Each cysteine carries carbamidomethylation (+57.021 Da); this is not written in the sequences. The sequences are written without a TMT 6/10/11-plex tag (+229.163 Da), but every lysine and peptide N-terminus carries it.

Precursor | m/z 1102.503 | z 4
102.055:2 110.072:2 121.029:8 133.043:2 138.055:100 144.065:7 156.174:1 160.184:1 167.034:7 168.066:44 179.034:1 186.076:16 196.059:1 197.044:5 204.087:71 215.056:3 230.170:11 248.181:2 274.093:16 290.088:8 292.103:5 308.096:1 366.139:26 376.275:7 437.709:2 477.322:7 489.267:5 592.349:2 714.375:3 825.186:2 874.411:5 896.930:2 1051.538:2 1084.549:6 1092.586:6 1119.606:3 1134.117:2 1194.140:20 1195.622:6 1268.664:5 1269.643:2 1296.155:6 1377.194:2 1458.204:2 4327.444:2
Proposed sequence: VCPQCPLLAPLN(+2220.77)DTK via the M+2 peak
How sure: 90%
Competing matches: none in contention
PTMs: an N-glycan of composition HexNAc4Hex5NeuAc1NeuGc1 on N12
Elemental formula: C174[13C]8H300N28[15N]2O89S2
Monoisotopic mass: 4403.9522 Da
Explained intensity: 85%
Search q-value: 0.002
Source protein: Alpha-2-HS-glycoprotein (AHSG, A0ABI7YYG7)
Species: Felis catus
Measured neutral mass: 4405.983 Da (M+2 peak)
Fragment annotation:
376.275  y(1)+
477.322  y(2)+
592.349  y(3)+
489.267  b(2)+
714.375  b(4)+
874.411  b(5)+
1084.549  b(7)+
1268.664  b(9)+
138.055  ox HexNAc fragment
144.065  ox HexNAc fragment
168.066  ox HexNAc-2H2O
186.076  ox HexNAc-H2O
204.087  ox HexNAc
274.093  ox NeuAc-H2O
290.088  ox NeuGc-H2O
292.103  ox NeuAc
308.096  ox NeuGc
366.139  ox HexHexNAc
1092.586  Y0++
1194.140  Y1++
133.043  imm(C(cam))
230.170  cleaved tag

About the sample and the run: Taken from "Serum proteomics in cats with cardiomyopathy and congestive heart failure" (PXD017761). The sample originates from Felis catus. Sample details: material: serum. Protease for the digest: trypsin. Mass spectrometer used: Q Exactive.